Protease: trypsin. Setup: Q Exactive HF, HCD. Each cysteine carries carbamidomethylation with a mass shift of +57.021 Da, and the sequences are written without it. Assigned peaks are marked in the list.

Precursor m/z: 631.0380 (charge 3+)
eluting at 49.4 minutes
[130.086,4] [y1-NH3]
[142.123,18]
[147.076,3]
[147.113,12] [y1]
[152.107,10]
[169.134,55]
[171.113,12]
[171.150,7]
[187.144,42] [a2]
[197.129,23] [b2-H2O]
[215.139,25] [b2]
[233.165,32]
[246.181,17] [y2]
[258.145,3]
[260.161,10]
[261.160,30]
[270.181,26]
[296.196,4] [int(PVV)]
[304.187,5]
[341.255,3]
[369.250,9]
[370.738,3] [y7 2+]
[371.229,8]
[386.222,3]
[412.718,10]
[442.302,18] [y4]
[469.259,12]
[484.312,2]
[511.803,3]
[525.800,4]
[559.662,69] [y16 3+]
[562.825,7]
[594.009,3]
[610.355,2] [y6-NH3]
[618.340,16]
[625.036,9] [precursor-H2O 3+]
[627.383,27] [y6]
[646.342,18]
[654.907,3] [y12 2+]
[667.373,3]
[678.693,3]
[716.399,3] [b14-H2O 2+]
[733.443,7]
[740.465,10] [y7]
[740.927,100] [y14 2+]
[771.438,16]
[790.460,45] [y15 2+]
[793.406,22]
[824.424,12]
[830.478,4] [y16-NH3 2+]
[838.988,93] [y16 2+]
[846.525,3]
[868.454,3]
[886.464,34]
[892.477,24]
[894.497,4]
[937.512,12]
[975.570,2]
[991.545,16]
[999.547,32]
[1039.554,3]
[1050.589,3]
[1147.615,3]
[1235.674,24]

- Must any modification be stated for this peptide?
  The answer is no.

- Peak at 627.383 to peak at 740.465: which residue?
  The peaks are 113.082 apart, matching leucine or isoleucine (L/I) with residue mass 113.084.

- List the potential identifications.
  LTPVGDRLGELLGQPVVK [very high, 99%]
Further peaks fit a co-eluting peptide: GLVVVFPESVSK [z=2] - b2 171.113, b3 270.181, b4 369.250, y6 646.342, y7 793.406, y8 892.477, y9 991.545